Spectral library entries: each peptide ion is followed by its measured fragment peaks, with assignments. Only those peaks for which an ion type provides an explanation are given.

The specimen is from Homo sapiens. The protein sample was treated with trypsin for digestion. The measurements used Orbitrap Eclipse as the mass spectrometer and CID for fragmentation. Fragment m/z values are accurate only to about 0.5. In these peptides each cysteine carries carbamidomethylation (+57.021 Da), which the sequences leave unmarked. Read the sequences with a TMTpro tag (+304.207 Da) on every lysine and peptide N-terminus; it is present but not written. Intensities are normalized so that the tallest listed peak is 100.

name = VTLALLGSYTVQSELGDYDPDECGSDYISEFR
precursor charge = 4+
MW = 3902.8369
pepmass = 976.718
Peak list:
538.24 (48.0) [y4]
539.28 (16.3) [y4 iso1]
617.48 (15.2) [y10²⁺]
618.48 (17.4) [b3]
689.47 (16.9) [b4]
788.13 (100.0) [y13²⁺]
802.59 (21.9) [b5]
814.55 (11.5) [y6]
845.66 (46.6) [y14²⁺]
915.68 (38.7) [b6]
927.11 (15.2) [y15²⁺]
1069.84 (21.8) [y18²⁺]
1073.52 (20.5) [y9]
1074.49 (14.7) [y9 iso1]
1099.32 (11.7) [b18-H2O²⁺]
1108.48 (36.6) [b18²⁺]
1165.90 (17.4) [b19²⁺]
1222.85 (14.6) [b9]
1233.53 (14.4) [y10]
1404.93 (13.9) [b11-H2O]
1405.96 (12.7) [b11-H2O iso1]
1422.85 (13.7) [b11]
//
Confidence: high